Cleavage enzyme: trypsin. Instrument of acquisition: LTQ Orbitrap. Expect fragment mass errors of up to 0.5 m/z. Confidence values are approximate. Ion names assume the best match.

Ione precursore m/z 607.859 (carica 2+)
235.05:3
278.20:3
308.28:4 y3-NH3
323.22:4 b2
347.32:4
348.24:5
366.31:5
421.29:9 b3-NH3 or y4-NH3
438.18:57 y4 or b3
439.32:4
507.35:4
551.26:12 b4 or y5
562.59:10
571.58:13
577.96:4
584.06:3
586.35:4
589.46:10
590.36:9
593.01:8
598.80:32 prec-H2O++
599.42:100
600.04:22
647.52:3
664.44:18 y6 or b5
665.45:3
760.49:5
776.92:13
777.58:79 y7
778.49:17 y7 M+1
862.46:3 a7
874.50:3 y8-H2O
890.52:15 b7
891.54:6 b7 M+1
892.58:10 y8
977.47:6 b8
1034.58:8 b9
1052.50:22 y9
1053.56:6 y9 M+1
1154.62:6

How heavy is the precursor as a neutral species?
1213.703 Da, which is the difference m/z − 1.00728 multiplied by 2.

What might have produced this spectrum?
R(+6)C(cam)DIIIISGR(+6)
Probability correct: 99%

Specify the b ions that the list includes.
b2, b7, b8 and b9.

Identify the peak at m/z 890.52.
m/z 890.52 is assigned as b7, that is, the first 7 residues (RCDIIII), charge 1+.

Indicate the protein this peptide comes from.
Vigilin (Hdlbp, Q8VDJ3), residues 947 to 956.

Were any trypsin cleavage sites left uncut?
Missed sites: 0.